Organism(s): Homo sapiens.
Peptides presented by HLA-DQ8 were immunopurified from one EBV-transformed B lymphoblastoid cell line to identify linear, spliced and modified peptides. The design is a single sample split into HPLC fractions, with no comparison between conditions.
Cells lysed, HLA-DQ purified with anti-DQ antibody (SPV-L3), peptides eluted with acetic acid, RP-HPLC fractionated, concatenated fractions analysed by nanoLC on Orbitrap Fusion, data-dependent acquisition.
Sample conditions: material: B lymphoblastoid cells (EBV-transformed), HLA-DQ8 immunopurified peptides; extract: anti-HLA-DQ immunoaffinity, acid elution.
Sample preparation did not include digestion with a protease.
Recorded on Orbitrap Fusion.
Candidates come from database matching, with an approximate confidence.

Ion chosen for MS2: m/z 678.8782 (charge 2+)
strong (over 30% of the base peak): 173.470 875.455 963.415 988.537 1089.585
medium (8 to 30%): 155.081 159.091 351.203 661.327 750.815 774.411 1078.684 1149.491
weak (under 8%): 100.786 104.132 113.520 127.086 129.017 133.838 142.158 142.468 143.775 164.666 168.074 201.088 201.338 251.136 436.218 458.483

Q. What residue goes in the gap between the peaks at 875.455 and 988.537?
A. Delta = 113.082; match: leucine or isoleucine (L/I) (residue mass 113.084).

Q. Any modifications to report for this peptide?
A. No reportable modification.

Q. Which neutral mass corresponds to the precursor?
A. Evaluating 2 × (m/z − 1.00728) gives 1355.742 Da.

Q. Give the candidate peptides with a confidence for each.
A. GPITITIVNRDGT
Estimated probability: 99%

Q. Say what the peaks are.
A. 127.086 = a2, 155.081 = b2, 351.203 = b4-H2O, 661.327 = y6, 774.411 = y7, 875.455 = y8, 988.537 = y9, 1089.585 = y10

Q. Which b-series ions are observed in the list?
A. b2.

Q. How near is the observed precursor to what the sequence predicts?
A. theoretical_mz=678.8777; error=+0.7 ppm.

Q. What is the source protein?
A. CD44 antigen (CD44, P16070), residues 141 to 153.

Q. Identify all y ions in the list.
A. y6, y7, y8, y9 and y10.